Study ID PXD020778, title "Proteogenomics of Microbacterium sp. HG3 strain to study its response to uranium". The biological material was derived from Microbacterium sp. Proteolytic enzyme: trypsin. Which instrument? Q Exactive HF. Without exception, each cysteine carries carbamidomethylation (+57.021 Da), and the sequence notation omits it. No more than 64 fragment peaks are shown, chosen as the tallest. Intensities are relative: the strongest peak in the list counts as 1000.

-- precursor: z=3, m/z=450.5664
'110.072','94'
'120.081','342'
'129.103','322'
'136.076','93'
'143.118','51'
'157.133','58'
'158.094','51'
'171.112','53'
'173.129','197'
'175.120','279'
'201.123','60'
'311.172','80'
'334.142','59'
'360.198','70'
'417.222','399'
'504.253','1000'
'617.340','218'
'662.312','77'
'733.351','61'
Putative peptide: EKDFAAALSGGQR
Chance of being right: 0.98
Modifications: none
Precursor mass error: +2.8 ppm
Matched intensity: 79%
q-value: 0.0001
Observed mass: 1348.677 Da
Residues whose order the peaks leave open: E1-A6, G11-Q12
Assignments:
'110.072','94' n/a
'120.081','342' imm(F)
'129.103','322' n/a
'136.076','93' n/a
'143.118','51' n/a
'157.133','58' n/a
'158.094','51' y1-NH3
'171.112','53' n/a
'173.129','197' int. LS-CO
'175.120','279' y1
'201.123','60' int. LS
'311.172','80' n/a
'334.142','59' int. DFA
'360.198','70' y3
'417.222','399' y4
'504.253','1000' y5
'617.340','218' y6
'662.312','77' b6
'733.351','61' b7